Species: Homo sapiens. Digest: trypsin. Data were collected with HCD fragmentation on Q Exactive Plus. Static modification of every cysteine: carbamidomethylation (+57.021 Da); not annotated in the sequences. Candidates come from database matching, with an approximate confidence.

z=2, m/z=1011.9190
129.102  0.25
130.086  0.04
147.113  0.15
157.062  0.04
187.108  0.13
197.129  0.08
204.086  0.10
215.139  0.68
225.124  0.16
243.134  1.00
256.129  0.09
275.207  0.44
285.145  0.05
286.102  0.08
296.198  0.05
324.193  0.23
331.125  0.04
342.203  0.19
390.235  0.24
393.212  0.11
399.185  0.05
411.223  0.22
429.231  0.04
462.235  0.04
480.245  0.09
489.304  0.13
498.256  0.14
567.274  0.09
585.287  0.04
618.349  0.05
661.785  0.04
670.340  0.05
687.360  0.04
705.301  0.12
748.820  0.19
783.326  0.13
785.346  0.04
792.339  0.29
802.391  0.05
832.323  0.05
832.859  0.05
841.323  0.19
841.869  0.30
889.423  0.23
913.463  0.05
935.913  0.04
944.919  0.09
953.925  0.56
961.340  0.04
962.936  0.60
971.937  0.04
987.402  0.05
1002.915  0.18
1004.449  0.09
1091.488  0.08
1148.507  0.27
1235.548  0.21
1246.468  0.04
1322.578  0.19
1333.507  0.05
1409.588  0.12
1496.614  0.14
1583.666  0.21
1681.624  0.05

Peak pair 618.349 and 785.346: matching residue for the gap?
They sit 166.997 apart, and that matches serine (S) with phosphorylation (residue mass 166.998).

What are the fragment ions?
y(1) (147.113) | y(2) (275.207) | y(3) (390.235) | y(4) (489.304) | y(5) (618.349) | y(6) (785.346) | y(8) (987.402) | y(11) (1246.468) | y(12) (1333.507) | y(16) (1681.624) | y(16)^2 (841.323) | b(2) (243.134) | b(3) (342.203) | b(4) (429.231) | y(1)-18 (129.102) | y(1)-17 (130.086) | y(6)-98 (687.360) | y(7)-98 (802.391) | y(8)-98 (889.423) | y(9)-98 (1004.449) | y(10)-98 (1091.488) | y(11)-98 (1148.507) | y(12)-98 (1235.548) | y(13)-98 (1322.578) | y(13)-98^2 (661.785) | y(14)-98 (1409.588) | y(14)-98^2 (705.301) | y(15)-98 (1496.614) | y(15)-98^2 (748.820) | y(16)-98 (1583.666) | y(16)-98^2 (792.339) | y(16)-18^2 (832.323) | y(17)-98^2 (841.869) | b(2)-18 (225.124) | b(3)-18 (324.193) | b(4)-18 (411.223) | b(5)-18 (498.256) | b(6)-18 (585.287) | a(2) (215.139) | parent-98^2 (962.936) | parent-18^2 (1002.915) | int. VS (187.108)

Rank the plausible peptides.
ELVSSSSSGSDSDS[+79.9663]EVDKK (highly likely)

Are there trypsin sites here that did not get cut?
The number of missed sites is 1: after K18.

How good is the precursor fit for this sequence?
Theoretical m/z = 1011.9230, thus error = -3.9 ppm.